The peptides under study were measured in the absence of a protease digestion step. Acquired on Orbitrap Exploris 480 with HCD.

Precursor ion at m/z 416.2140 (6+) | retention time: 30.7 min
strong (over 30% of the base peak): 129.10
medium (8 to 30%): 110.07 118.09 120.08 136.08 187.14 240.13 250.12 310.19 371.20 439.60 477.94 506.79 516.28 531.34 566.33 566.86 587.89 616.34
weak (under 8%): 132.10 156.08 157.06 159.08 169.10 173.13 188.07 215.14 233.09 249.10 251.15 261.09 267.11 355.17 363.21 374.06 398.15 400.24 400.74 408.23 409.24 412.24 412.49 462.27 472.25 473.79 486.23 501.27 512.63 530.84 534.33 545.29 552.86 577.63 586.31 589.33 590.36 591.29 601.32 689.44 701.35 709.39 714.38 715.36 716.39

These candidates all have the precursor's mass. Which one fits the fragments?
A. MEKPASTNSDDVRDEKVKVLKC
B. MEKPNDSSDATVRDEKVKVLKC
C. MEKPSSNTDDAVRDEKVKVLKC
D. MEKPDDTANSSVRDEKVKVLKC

Final answer: A, MEKPASTNSDDVRDEKVKVLKC. Totals of matched b and y ions: 12 for A, 8 for B, 8 for C and 8 for D.

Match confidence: confident, 99%
Peak annotations: 233.09: a2, 250.12: y2, 261.09: b2, 363.21: y3, 439.60: y11^3, 462.27: y4, 473.79: y8^2, 477.94: y12^3, 516.28: y13^3, 545.29: y14^3, 590.36: y5, 689.44: y6, 716.39: y12^2